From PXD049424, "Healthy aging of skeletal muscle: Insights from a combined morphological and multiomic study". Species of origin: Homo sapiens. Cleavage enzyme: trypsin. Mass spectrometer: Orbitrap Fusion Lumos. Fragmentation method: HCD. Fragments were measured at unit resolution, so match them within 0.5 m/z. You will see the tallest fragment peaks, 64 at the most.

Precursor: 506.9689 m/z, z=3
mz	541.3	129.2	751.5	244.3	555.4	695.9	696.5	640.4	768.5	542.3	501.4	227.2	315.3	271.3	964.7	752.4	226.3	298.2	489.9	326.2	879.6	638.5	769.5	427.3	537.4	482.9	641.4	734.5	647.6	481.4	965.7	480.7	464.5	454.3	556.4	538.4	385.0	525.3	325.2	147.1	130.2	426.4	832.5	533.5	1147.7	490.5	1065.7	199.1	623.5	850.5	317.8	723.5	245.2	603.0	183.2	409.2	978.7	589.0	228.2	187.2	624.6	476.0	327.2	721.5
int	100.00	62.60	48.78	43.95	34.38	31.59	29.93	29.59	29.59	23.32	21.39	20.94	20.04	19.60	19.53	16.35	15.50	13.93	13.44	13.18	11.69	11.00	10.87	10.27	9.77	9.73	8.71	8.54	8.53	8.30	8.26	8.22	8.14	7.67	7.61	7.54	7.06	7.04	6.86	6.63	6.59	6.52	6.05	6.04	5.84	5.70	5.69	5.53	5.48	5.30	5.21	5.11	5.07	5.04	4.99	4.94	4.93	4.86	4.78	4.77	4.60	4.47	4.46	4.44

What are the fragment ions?
147.1 = y1, 244.3 = y2, 315.3 = y3, 541.3 = y5, 271.3 = y5 2+, 640.4 = y6, 768.5 = y7, 385.0 = y7 2+, 964.7 = y9, 482.9 = y9 2+, 1065.7 = y10, 533.5 = y10 2+, 647.6 = y12 2+, 695.9 = y13 2+, 464.5 = y13 3+, 226.3 = b2, 454.3 = b4, 555.4 = b5, 751.5 = b7, 879.6 = b8, 978.7 = b9, 489.9 = b9 2+, 603.0 = b11 2+, 129.2 = y1-H2O, 227.2 = y2-NH3, 298.2 = y3-NH3, 427.3 = y4-NH3, 623.5 = y6-NH3, 850.5 = y8-NH3, 1147.7 = y11-NH3, 537.4 = b5-H2O, 734.5 = b7-NH3, 638.5 = b12 2+ or y12-H2O 2+, 501.4 = p-H2O 3+, 542.3 = y5 iso1, 556.4 = b5 iso1, 641.4 = y6 iso1, 752.4 = b7 iso1, 769.5 = y7 iso1, 965.7 = y9 iso1

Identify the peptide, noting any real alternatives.
KPEVTPVKVPEAPK, 99%

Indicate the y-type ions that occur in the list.
y1, y2, y3, y5, y6, y7, y9, y10, y12 and y13.

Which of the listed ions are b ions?
b2, b4, b5, b7, b8, b9 and b11.